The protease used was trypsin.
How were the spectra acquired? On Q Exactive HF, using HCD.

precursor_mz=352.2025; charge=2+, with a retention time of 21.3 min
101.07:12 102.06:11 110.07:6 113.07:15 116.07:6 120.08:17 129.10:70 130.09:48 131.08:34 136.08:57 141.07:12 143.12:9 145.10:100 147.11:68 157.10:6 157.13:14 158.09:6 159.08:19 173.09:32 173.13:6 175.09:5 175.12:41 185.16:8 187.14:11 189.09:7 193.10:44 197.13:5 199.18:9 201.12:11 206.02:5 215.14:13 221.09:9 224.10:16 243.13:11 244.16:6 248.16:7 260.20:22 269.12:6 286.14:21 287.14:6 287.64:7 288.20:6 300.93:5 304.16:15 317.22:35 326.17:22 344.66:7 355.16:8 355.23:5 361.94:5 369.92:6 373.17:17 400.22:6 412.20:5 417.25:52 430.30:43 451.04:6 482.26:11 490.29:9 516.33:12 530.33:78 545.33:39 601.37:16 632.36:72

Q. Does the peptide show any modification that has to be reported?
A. None to report.

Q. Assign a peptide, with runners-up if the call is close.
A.
1) ASDLGLK, probability 99%

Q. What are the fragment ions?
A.
- 129.10: y1-H2O
- 130.09: y1-NH3
- 131.08: a2
- 141.07: b2-H2O
- 147.11: y1
- 159.08: b2
- 260.20: y2
- 286.14: internal-DLG
- 317.22: y3
- 373.17: internal-SDLG
- 430.30: y4
- 545.33: y5
- 632.36: y6

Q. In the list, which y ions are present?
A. y1, y2, y3, y4, y5 and y6.

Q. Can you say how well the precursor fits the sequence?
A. The deviation from the calculated m/z of 352.2029 is -1.1 ppm.